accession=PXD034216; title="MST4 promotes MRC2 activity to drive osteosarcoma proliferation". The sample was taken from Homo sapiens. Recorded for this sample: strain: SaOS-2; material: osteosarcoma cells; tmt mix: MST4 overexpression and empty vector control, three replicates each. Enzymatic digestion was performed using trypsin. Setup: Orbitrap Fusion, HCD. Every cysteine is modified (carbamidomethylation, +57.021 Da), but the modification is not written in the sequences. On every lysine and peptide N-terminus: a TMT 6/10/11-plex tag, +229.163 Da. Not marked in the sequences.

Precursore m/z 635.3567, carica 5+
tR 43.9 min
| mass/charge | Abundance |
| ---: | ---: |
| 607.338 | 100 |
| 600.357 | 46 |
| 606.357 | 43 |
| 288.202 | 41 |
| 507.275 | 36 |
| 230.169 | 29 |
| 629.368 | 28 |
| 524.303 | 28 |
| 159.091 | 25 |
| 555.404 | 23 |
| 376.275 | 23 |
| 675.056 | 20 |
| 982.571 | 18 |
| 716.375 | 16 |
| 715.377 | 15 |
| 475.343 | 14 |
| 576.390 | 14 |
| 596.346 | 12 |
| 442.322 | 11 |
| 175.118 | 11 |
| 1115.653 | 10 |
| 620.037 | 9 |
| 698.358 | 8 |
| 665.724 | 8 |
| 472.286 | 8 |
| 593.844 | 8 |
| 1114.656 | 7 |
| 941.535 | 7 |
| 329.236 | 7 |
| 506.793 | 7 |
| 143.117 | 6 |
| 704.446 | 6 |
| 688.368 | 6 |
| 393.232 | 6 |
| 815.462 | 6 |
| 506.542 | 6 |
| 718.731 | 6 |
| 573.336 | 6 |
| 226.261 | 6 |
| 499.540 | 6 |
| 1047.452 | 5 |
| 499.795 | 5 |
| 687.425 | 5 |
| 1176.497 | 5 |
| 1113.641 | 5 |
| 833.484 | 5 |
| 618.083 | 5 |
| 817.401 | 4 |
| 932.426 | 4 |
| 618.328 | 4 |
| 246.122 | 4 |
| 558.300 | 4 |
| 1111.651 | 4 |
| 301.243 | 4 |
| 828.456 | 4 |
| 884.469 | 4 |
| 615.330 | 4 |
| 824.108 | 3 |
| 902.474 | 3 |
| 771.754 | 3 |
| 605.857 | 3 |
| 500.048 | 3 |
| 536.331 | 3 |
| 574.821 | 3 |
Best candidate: NQLKEDQDKVHMWEQTVK (99%)
Chemical formula: C129[13C]16H234N32[15N]4O40S
Share of listed intensity explained: 27%
Cleavages seen: 11 of 17
From protein: Structural maintenance of chromosomes protein 1A (SMC1A, Q14683)
Position in protein: 826-843
Measured neutral mass: 3171.747 Da
Assignments: 230.169 -> cleaved tag | 629.368 -> b10+++ | 159.091 -> immonium W | 376.275 -> y1 | 675.056 -> b11+++ | 716.375 -> int DQDK | 475.343 -> y2 | 576.390 -> y3 | 596.346 -> b9+++ | 593.844 -> b6++ | 704.446 -> y4 | 718.731 -> b12+++ | 687.425 -> y4-NH3 | 833.484 -> y5 | 536.331 -> b5++